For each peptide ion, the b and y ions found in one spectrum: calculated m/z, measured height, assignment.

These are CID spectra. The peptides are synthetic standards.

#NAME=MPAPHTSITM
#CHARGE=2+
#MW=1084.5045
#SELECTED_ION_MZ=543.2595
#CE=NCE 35
m/e	Int.	assignment
229.101	4.0	b2
251.106	49.0	y2
300.138	13.0	b3
318.152	2.0	b6^2+
361.668	3.0	b7^2+
364.190	4.0	y3
393.694	15.0	y7^2+
397.190	1.0	b4
418.210	9.0	b8^2+
429.213	6.0	y8^2+
451.222	7.0	y4
468.734	100.0	b9^2+
477.739	64.0	y9^2+
534.249	69.0	b5
552.270	4.0	y5
635.297	7.0	b6
689.329	2.0	y6
722.329	8.0	b7
786.381	16.0	y7
835.413	74.0	b8
857.419	16.0	y8
936.461	36.0	b9
954.471	32.0	y9

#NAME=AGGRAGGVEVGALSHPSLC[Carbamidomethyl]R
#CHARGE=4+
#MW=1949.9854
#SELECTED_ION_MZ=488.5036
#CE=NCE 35
m/e	Int.	assignment
264.138	1.1	b7^2+
313.672	9.8	b8^2+
316.663	4.3	y5^2+
323.836	3.3	y8^3+
342.188	3.3	b4
347.515	1.1	y9^3+
366.522	3.3	y10^3+
378.193	38.0	b9^2+
385.192	13.0	y6^2+
399.545	40.2	y11^3+
427.728	64.1	b10^2+
428.708	28.3	y7^2+
442.559	10.9	y12^3+
448.234	1.1	y3
456.238	19.6	b11^2+
470.247	6.5	b6
475.582	1.1	y13^3+
520.769	32.6	y9^2+
527.268	2.2	b7
539.622	1.1	b18^3+
548.299	6.5	b13^2+
549.280	100.0	y10^2+
589.309	1.1	y17^3+
591.815	3.3	b14^2+
598.814	57.6	y11^2+
608.316	7.6	y18^3+
626.337	15.2	b8
627.323	12.0	y19^3+
632.318	9.8	y5
663.335	22.8	y12^2+
755.379	23.9	b9

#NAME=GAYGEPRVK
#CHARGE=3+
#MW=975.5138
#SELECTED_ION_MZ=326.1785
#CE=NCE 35
m/e	Int.	assignment
129.066	7.0	b2
250.171	5.0	y4^2+
292.129	1.0	b3
343.203	13.0	y6^2+
424.735	100.0	y7^2+

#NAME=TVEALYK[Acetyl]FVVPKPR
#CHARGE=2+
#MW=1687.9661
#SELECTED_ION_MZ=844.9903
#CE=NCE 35
m/e	Int.	assignment
272.172	8.0	y2
330.166	2.0	b3
400.267	2.0	y3
401.203	7.0	b4
497.319	100.0	y4
497.766	13.0	b8^2+
514.287	3.0	b5
588.350	4.0	y9^2+
596.388	66.0	y5
645.361	5.0	b11^2+
677.350	4.0	b6
680.411	10.0	y11^2+
695.456	24.0	y6
709.408	2.0	b12^2+
744.932	22.0	y12^2+
757.935	1.0	b13^2+
794.466	5.0	y13^2+
847.456	1.0	b7
994.524	13.0	b8
1012.630	37.0	y8
1093.593	17.0	b9
1175.693	47.0	y9
1192.661	11.0	b10
1288.778	12.0	y10
1289.714	4.0	b11
1359.815	6.0	y11
1488.857	4.0	y12
1514.862	2.0	b13

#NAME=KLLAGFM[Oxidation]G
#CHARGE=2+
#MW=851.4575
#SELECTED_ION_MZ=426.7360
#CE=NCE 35
m/e	Int.	assignment
223.075	22.0	y2
242.186	4.0	b2
355.270	30.0	b3
370.143	8.0	y3
389.220	100.0	b7^2+
483.329	7.0	b5
498.202	34.0	y5
611.286	8.0	y6
630.397	26.0	b6

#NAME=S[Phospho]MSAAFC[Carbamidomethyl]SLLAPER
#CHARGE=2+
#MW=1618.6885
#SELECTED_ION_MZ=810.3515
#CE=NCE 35
m/e	Int.	assignment
299.046	3.0	b2
386.078	2.0	b3
401.214	93.0	y3
457.115	2.0	b4
472.251	100.0	y4
473.245	11.0	y8^2+
528.152	4.0	b5
546.779	1.0	y9^2+
582.298	2.0	y10^2+
585.336	28.0	y5
617.816	3.0	y11^2+
661.332	10.0	y12^2+
675.221	37.0	b6
698.420	10.0	y6
785.452	20.0	y7
835.251	1.0	b7
922.283	1.0	b8
945.482	28.0	y8
1035.368	2.0	b9
1092.551	32.0	y9
1148.452	7.0	b10
1163.588	17.0	y10
1219.489	15.0	b11
1234.625	6.0	y11
1321.657	3.0	y12
1445.584	3.0	b13

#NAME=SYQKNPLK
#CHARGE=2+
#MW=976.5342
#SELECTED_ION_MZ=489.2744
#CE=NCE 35
m/e	Int.	assignment
147.113	11.1	y1
251.103	27.8	b2
260.197	4.4	y2
357.250	42.2	y3
359.680	7.8	b6^2+
364.227	25.6	y6^2+
379.161	14.4	b3
416.222	2.2	b7^2+
445.758	31.1	y7^2+
471.293	68.9	y4
507.256	11.1	b4
599.388	63.3	y5
621.299	36.7	b5
718.352	3.3	b6
727.446	100.0	y6
831.436	37.8	b7